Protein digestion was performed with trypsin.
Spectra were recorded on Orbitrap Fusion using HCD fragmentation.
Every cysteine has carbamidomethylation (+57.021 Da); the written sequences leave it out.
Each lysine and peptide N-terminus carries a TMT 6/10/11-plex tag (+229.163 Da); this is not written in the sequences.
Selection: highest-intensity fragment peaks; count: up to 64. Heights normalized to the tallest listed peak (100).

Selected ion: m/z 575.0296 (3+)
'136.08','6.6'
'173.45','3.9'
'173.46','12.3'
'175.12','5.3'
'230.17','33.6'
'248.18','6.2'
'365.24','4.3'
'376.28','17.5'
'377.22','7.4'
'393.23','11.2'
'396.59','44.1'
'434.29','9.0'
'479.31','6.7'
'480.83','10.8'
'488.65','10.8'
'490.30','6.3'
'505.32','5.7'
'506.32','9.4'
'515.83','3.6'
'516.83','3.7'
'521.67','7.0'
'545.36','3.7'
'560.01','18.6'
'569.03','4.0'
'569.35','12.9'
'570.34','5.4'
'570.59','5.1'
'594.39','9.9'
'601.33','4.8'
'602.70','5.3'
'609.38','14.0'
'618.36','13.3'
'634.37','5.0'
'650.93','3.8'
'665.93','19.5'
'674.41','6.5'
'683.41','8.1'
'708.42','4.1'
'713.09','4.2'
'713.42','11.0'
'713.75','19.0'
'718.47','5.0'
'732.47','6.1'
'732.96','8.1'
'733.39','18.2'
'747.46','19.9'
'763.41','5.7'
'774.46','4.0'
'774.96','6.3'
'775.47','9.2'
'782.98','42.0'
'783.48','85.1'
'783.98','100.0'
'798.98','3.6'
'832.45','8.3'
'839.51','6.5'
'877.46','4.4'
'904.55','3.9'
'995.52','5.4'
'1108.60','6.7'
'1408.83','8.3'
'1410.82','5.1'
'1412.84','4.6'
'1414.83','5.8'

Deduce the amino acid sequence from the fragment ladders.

The precursor at m/z 575.0296, charge 3+, has a neutral mass of 1722.067 Da.

b ions in order from the N-terminus, measured from a proton (1.007):
b1 393.23: +392.22 = Y with the terminal +229.16
b2 506.32: +113.09 = L/I
b3 634.37: +128.05 = Q
b4 763.41: +129.04 = E
b5 877.46: +114.05 = N
The whole peptide (MH+ - H2O) lies 827.60 above the last b ion, matching a gap of unknown composition

Reading, N- to C-terminus: YLQEN[gap 827.60] (unresolved stretches are given as masses). Mass does not tell L from I, so L stands for either.

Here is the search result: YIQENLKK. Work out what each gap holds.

827.60 Da is LK(tmt)K(tmt), whose residues add up to 827.600.
Whole peptide: calculated 1722.065 Da, measured 1722.067.

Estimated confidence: secure
Labelled peaks:
- imm(Y), 136.08
- cleaved tag, 230.17
- a1, 365.24
- y1, 376.28
- b1, 393.23
- y4(2+), 480.83
- b2, 506.32
- y5(2+), 545.36
- parent-18(3+), 569.03
- parent-17(3+), 569.35
- y6(2+), 609.38
- b3, 634.37
- y7(2+), 665.93
- b7(2+), 674.41
- b4, 763.41
- b5, 877.46